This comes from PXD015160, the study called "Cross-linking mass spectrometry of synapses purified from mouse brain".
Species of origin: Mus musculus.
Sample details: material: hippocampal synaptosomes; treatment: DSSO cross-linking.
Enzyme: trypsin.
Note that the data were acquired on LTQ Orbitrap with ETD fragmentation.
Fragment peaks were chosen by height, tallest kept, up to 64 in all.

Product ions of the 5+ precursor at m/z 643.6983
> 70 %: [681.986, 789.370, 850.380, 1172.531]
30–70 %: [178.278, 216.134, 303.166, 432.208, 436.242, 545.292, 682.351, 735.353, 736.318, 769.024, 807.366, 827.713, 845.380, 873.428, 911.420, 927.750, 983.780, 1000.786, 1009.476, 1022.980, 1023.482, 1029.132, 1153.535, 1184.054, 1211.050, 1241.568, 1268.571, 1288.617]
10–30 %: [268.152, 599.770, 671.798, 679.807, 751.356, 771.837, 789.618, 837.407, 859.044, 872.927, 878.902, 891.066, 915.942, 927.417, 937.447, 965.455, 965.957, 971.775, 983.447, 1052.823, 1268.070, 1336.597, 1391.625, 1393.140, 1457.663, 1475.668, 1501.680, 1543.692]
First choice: TPSELHNDNFSLSTIAEGSHPNDDPSAPHK
Assignment confidence: 99%
Modifications: none
Calculated monoisotopic mass: 3213.4599 Da
Intensity explained: 68%
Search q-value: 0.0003
Precursor neutral mass: 3213.455 Da
Order taken from the database: T1-P2, N9-F10, S11-S13, T14-I15, H20-P21, D24-S26, A27-P28
Peak labels: 216.134 -> c2 | 268.152 -> z2 | 303.166 -> c3 | 432.208 -> c4 | 436.242 -> z4 | 545.292 -> c5 | 599.770 -> z11(2+) | 671.798 -> z13(2+) | 681.986 -> z20(3+) | 682.351 -> c6 | 735.353 -> z7 | 736.318 -> z14(2+) | 751.356 -> c21(3+) | 769.024 -> z22(3+) | 771.837 -> z15(2+) | 789.370 -> c22(3+) | 807.366 -> z23(3+) | 827.713 -> c23(3+) | 837.407 -> c15(2+) | 845.380 -> z24(3+) | 850.380 -> z8 | 872.927 -> c16(2+) | 873.428 -> c16(2+) iso1 | 878.902 -> z17(2+) | 891.066 -> z25(3+) | 911.420 -> c8 | 927.417 -> c26(3+) | 927.750 -> c26(3+) iso1 | 937.447 -> c17(2+) | 965.957 -> c18(2+) | 971.775 -> z27(3+) | 983.447 -> c28(3+) | 983.780 -> c28(3+) iso1 | 1000.786 -> z28(3+) | 1009.476 -> c19(2+) | 1029.132 -> c29(3+) | 1172.531 -> c10